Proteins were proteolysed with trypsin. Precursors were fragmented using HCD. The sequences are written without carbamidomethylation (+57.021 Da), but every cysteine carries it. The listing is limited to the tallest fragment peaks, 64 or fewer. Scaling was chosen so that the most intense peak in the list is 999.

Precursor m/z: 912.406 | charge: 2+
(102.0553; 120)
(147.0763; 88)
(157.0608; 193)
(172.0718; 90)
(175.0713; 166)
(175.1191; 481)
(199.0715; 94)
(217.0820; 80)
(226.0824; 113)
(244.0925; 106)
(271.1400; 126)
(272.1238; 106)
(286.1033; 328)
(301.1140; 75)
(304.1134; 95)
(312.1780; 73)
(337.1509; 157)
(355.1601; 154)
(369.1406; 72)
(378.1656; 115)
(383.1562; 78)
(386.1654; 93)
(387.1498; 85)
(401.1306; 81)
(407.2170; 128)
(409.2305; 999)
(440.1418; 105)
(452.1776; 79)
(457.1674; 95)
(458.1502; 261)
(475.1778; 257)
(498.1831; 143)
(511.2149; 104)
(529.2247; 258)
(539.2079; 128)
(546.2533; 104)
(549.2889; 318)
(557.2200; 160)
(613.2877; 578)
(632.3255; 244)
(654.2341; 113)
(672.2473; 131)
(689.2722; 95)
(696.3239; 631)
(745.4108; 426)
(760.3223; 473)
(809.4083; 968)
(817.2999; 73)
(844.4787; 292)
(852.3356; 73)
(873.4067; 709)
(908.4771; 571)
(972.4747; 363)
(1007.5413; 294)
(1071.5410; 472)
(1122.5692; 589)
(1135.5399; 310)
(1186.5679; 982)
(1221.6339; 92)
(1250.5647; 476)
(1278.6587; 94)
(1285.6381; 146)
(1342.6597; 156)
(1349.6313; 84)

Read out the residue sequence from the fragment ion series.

Precursor: m/z 912.406; charge: 2+; neutral mass: 1822.797 Da.

y ladder as read from the C-terminus, with water plus a proton (19.018) as the base:
y1 175.1191: +156.1013 = R
y2 312.1780: +137.0589 = H
y3 409.2305: +97.0525 = P
y5 613.2877: +204.0572 = tentatively G + M(+15.99), order unknown
y6 760.3223: +147.0346 = M(+15.99)
y7 873.4067: +113.0844 = L/I
y8 972.4747: +99.0680 = V
y9 1135.5399: +163.0652 = Y
y10 1250.5647: +115.0248 = D
y11 1349.6313: +99.0666 = V
From the last y ion to the intact peptide (MH+): 474.17 = a gap that this step does not resolve

Reading from the N-terminal end, the b series starts at a proton (1.007):
b2 175.0713: +174.0640 = maybe S + S
b3 304.1134: +129.0421 = E
b5 475.1778: +171.0644 = tentatively G + N, order unknown
b7 689.2722: +214.0944 = tentatively D + V, order unknown
b8 852.3356: +163.0634 = Y

Combined: [gap 174.0640]E[gap 171.0644]VDYVLM[Oxidation][gap 204.0572]PHR. These steps give only the mass of each gap. Read L as L or I.

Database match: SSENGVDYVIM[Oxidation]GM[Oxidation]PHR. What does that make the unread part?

174.0640 = SS (calculated 174.064)
171.0644 = NG (calculated 171.064)
204.0572 = GM[Oxidation] (calculated 204.057)
Its calculated mass is 1822.798 Da, and the precursor gives 1822.797.

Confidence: almost certain
Marked peaks: 102.0553 = Imm-E; 147.0763 = a2; 157.0608 = b2-H2O; 172.0718 = int. NG; 175.0713 = b2; 175.1191 = y1; 199.0715 = int. SE-H2O; 217.0820 = int. SE; 226.0824 = int. EN-H2O; 244.0925 = int. EN; 271.1400 = int. NGV; 272.1238 = int. GVD; 286.1033 = b3-H2O; 301.1140 = int. ENG; 304.1134 = b3; 312.1780 = y2; 378.1656 = int. VDY; 386.1654 = int. NGVD; 401.1306 = b4-NH3; 409.2305 = y3; 457.1674 = b5-H2O; 458.1502 = b5-NH3; 475.1778 = b5; 549.2889 = y5-CH4SO; 557.2200 = b6-NH3; 613.2877 = y5; 672.2473 = b7-NH3; 689.2722 = b7; 696.3239 = y6-CH4SO; 760.3223 = y6; 809.4083 = y7-CH4SO; 852.3356 = b8; 873.4067 = y7; 908.4771 = y8-CH4SO; 972.4747 = y8; 1071.5410 = y9-CH4SO; 1135.5399 = y9; 1186.5679 = y10-CH4SO; 1250.5647 = y10; 1285.6381 = y11-CH4SO; 1342.6597 = y12-CH4SO; 1349.6313 = y11